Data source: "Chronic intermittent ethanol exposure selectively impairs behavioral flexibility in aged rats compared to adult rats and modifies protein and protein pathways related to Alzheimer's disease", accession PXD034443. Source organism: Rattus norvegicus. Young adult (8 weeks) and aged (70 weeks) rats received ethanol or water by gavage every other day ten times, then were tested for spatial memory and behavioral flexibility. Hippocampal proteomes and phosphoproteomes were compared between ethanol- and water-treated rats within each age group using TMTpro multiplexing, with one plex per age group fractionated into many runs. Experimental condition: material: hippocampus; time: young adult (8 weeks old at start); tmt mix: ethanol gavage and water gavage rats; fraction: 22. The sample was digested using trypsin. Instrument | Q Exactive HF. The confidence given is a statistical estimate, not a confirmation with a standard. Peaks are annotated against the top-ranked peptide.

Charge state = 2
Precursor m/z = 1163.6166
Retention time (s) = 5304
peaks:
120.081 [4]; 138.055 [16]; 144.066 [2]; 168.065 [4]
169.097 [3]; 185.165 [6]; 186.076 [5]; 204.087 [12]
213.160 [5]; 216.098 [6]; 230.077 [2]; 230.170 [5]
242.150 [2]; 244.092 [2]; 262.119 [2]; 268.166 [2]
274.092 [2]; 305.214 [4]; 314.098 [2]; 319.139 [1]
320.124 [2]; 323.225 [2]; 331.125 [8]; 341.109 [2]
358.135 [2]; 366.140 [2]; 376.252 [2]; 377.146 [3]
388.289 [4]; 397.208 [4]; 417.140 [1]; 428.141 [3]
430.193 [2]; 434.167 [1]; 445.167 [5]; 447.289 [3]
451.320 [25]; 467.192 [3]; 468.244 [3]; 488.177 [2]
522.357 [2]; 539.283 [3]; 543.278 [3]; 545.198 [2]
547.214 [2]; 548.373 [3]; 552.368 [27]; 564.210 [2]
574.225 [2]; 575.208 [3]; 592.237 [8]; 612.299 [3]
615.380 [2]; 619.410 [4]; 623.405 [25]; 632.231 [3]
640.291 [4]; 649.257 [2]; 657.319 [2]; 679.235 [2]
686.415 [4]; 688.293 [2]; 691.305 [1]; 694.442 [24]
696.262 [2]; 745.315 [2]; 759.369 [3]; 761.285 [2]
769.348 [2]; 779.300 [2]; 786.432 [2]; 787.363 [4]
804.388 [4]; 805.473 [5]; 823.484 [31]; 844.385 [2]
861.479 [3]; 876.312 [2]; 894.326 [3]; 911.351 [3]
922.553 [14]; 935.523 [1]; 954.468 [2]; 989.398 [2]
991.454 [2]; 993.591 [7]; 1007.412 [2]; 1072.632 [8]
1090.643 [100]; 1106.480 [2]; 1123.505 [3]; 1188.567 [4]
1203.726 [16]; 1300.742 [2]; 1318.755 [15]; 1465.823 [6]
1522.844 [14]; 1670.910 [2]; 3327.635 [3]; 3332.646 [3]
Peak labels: 451.320 y1 +K[+304.2071]; 552.368 y2 +T; 623.405 y3 +A; 694.442 y4 +A; 823.484 y5 +E; 922.553 y6 +V; 993.591 y7 +A; 1090.643 y8 +P; 1203.726 y9 +L; 1318.755 y10 +D; 1465.823 y11 +F; 1522.844 y12 +G; 213.160 b2 +LV; 543.278 b5 +SQD; 657.319 b6 +N; 804.388 b7 +F; 1123.505 b10 +GFD; 805.473 y5-H2O; 1072.632 y8-H2O; 1300.742 y10-H2O; 640.291 b6-NH3; 787.363 b7-NH3; 844.385 b8-NH3; 991.454 b9-NH3; 1106.480 b10-NH3; 185.165 a2; 169.097 int(PA); 216.098 int(SQ); 230.077 int(DN); 244.092 int(QD); 262.119 int(NF); 268.166 int(PAV); 319.139 int(NFG); 320.124 int(GFD); 331.125 int(SQD); 358.135 int(QDN); 377.146 int(DNF); 397.208 int(DLPA); 430.193 int(VSQD); 434.167 int(DNFG); 445.167 int(SQDN); 467.192 int(FGFD); 468.244 int(PAVEA); 539.283 int(PAVEAA); 120.081 F immonium; 305.214 tag ion
Call: LVSQDNFGFDLPAVEAATK[+304.2071]
Reliability: confident
Close rivals: n/a
Mods: a TMTpro tag on K19
Elemental formula: C99[13C]7H165N23[15N]2O33
Calculated monoisotopic mass: 2325.2177 Da
Precursor error: +0.4 ppm
Matched intensity: 72%
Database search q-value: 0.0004
Neutral mass: 2325.219 Da
Stretches of unproven order: L1-V2, S3-D5